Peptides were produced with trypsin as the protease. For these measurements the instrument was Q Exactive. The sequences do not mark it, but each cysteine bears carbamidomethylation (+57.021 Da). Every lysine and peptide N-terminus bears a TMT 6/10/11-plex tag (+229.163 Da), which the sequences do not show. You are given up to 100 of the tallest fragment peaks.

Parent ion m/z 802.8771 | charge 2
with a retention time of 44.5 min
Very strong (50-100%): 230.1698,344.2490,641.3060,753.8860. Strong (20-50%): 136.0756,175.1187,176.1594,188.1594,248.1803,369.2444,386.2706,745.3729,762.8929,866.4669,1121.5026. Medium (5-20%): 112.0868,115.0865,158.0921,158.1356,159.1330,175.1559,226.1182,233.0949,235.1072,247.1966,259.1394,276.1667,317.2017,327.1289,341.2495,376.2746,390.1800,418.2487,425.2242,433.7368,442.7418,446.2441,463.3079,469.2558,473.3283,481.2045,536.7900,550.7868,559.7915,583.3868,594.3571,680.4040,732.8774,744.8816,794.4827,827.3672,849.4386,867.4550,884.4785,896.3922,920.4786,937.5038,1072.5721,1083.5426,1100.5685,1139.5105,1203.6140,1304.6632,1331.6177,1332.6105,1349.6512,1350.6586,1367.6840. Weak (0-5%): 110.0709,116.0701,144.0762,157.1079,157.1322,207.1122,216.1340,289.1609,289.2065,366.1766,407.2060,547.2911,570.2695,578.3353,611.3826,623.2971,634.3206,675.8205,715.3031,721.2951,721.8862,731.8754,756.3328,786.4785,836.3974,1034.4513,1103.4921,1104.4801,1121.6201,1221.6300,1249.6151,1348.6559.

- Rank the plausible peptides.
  {"RPQS(ph)ADAYMTR": "99%"}

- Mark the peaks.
  175.12 = y1 | 276.17 = y2 | 407.21 = y3 | 570.27 = y4 | 641.31 = y5 | 756.33 = y6 | 827.37 = y7 | 386.27 = b1 | 611.38 = b3 | 157.11 = y1-H2O | 158.09 = y1-NH3 | 259.14 = y2-NH3 | 390.18 = y3-NH3 | 623.30 = y5-H2O | 896.39 = y8-H3PO4 | 1121.50 = y10-H3PO4 | 594.36 = b3-NH3 | 680.40 = b4-H3PO4 | 866.47 = b6-H3PO4 | 433.74 = b6-H3PO4 2+ | 937.50 = b7-H3PO4 | 469.26 = b7-H3PO4 2+ | 1100.57 = b8-H3PO4 | 550.79 = b8-H3PO4 2+ | 583.39 = a3 | 753.89 = parent-H3PO4 2+ | 112.09 = Imm-R-NH3 | 136.08 = Imm-Y | 230.17 = tag ion

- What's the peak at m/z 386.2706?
  m/z 386.2706 is b1: the first residue (R), charge 1+.

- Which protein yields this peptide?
  WD repeat-containing protein 47 (WDR47, O94967), residues 301 to 311.

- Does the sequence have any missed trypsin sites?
  No missed sites.